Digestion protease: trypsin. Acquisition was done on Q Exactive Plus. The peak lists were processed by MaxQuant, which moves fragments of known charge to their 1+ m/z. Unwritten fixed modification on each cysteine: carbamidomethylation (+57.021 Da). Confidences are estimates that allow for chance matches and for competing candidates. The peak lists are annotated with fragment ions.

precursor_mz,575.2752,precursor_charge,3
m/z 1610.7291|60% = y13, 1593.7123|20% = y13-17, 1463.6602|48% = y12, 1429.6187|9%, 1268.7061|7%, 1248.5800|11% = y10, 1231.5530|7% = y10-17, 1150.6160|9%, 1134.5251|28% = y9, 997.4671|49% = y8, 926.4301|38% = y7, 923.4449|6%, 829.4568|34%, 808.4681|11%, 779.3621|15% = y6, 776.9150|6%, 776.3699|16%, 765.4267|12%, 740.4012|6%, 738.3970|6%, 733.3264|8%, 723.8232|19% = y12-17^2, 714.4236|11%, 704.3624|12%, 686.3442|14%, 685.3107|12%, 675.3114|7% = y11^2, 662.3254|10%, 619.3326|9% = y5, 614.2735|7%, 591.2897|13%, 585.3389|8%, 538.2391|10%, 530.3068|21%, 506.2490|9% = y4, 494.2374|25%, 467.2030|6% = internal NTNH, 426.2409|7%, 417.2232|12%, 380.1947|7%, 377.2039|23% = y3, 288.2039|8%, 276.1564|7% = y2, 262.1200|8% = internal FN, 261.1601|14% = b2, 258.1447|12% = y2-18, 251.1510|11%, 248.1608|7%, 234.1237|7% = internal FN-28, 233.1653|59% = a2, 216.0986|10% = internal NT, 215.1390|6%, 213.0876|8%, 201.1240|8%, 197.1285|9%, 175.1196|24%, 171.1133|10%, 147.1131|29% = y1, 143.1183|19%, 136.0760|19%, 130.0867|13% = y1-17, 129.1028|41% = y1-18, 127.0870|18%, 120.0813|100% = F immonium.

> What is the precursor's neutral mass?
Neutral mass = 3 × (m/z − 1.00728) = 1722.804 Da.

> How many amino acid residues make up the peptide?
The peptide is 14 residues long.

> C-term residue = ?
Lysine (K).

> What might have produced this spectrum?
  IFNTNHAFCLETEK (prob. 0.99)

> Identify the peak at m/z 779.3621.
That peak, m/z 779.3621, is y6: the last 6 residues (CLETEK), charge 1+.

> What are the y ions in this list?
y1, y2, y3, y4, y5, y6, y7, y8, y9, y10, y11, y12 and y13.